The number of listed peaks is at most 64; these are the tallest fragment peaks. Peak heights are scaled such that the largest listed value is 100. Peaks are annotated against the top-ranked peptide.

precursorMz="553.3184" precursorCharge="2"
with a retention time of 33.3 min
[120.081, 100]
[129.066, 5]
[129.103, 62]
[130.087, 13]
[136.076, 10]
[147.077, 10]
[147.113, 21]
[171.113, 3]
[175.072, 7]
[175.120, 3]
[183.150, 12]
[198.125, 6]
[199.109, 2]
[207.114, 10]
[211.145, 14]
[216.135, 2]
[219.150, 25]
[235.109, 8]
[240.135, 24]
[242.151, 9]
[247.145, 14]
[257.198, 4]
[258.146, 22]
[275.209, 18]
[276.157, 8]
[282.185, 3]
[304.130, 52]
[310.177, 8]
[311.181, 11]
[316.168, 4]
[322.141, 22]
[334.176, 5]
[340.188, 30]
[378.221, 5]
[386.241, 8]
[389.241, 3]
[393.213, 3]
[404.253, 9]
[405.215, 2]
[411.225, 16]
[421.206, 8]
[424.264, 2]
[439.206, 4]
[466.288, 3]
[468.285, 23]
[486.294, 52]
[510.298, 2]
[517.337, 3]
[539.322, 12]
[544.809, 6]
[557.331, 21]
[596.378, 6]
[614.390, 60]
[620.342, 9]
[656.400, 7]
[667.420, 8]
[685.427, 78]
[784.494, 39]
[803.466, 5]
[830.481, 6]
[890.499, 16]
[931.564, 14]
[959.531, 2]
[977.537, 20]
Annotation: no assignments
Top candidate: unidentified

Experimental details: Taxonomy: Homo sapiens. The data were collected using HCD fragmentation.